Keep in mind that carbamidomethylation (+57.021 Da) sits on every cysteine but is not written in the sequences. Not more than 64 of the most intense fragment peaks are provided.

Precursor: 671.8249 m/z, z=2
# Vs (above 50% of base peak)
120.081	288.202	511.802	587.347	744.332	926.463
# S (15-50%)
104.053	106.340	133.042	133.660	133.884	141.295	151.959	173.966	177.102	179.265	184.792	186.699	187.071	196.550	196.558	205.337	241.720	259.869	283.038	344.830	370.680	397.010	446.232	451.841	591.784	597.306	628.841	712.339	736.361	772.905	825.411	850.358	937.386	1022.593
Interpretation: EGMVTLDGHDIR
Assignment confidence: firm
Modified residues: none
Molecular formula: C55H91N17O20S
Backbone bonds with an ion: 6 of 11
From protein: Bile salt export pump (ABCB11, A0A671Y7U9)
Measured neutral mass: 1341.635 Da
Residues whose order the peaks leave open: E1-G2, M3-V4, G8-D10, I11-R12
Interpreted peaks: 288.202 is y2, 926.463 is y8, 597.306 is y5, 825.411 is y7, 104.053 is imm(M), 712.339 is y6, 187.071 is b2

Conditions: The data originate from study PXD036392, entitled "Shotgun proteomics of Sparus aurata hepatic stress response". Origin (species): Sparus aurata. Conditions of this sample: material: liver; trial: net handling; time: 45 days. enzyme=trypsin. Mass spectrometer: Q Exactive.